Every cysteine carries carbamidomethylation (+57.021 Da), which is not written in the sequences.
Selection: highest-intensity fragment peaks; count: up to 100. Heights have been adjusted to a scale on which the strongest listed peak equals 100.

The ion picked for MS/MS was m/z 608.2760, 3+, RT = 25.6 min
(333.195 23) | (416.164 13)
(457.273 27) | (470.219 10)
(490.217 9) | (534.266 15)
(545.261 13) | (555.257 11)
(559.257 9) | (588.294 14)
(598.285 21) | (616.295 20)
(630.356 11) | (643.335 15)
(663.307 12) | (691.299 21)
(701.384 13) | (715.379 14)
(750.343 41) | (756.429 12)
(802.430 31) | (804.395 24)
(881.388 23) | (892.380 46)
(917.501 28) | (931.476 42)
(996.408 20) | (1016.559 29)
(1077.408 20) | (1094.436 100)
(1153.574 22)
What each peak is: 333.20 = y2 +WK | 691.30 = y5 +NED | 892.38 = y7 +SN | 1094.44 = y9 +SD | 545.26 = b5 | 616.30 = b6 +A | 559.26 = y4-H2O | 1077.41 = y9-NH3 | 598.29 = b6-H2O
Best hit: TVQSEAISDSNNEDWK
How sure: very likely
Monoisotopic mass: 1821.8017 Da; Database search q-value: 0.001

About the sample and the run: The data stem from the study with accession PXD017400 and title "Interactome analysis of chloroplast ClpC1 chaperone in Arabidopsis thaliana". The biological material was derived from Arabidopsis thaliana. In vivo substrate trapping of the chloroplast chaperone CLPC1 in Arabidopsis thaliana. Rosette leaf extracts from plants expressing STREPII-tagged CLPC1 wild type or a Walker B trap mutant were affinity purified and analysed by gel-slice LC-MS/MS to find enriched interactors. The peptides result from digestion with trypsin. MS used: Q Exactive.